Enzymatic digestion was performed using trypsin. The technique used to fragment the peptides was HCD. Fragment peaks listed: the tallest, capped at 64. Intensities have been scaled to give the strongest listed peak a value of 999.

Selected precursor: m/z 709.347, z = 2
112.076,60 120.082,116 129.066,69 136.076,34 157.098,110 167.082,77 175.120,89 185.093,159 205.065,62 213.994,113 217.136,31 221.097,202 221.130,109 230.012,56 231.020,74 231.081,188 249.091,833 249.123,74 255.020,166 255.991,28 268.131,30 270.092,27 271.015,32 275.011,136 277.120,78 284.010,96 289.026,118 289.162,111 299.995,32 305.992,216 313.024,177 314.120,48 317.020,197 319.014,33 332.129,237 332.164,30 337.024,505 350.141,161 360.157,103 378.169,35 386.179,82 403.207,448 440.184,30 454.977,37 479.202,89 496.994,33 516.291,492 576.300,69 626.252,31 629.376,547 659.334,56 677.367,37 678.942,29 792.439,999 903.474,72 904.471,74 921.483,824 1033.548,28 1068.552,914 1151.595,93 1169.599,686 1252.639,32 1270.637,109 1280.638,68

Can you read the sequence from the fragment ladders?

Since the precursor at m/z 709.347 has charge 2+, its neutral mass is 1416.679 Da.

Beginning at water plus a proton (19.018), read the y ions from the C-terminus:
y1 175.120: +156.102 = R
y2 289.162: +114.042 = N
y3 403.207: +114.045 = N
y4 516.291: +113.084 = L/I
y5 629.376: +113.085 = L/I
y6 792.439: +163.063 = Y
y7 921.483: +129.044 = E
y8 1068.552: +147.069 = F
y9 1169.599: +101.047 = T
y10 1270.637: +101.038 = T
Taking the last y ion from MH+ leaves 147.05 = M(+15.99)

The b series goes from the N-terminus, and its starting value is a proton (1.007):
b2 249.091: +248.084 = a gap consistent with M(+15.99) + T
b3 350.141: +101.050 = T
b5 626.252: +276.111 = a gap consistent with E + F

The matched peptide reads M[Oxidation]TTFEYLINNR and has a calculated mass of 1416.671 Da. The masses do not tell L from I, so that choice is not read from the ladders.

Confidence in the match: 0.99
Identified fragments: {"120.08": "imm F", "136.08": "imm Y", "175.12": "y1", "185.09": "b2-CH4SO", "221.10": "a2", "221.13": "int TF-CO", "231.08": "b2-H2O", "249.09": "b2", "249.12": "int TF", "277.12": "int FE", "289.16": "y2", "332.13": "b3-H2O", "350.14": "b3", "360.16": "int TFE-H2O", "378.17": "int TFE", "386.18": "y3-NH3", "403.21": "y3", "440.18": "int FEY", "479.20": "b4-H2O", "516.29": "y4", "576.30": "y9-H2O++", "626.25": "b5", "629.38": "y5", "792.44": "y6", "903.47": "y7-H2O", "904.47": "y7-H2O 13C", "921.48": "y7", "1068.55": "y8", "1151.60": "y9-H2O", "1169.60": "y9", "1252.64": "y10-H2O", "1270.64": "y10"}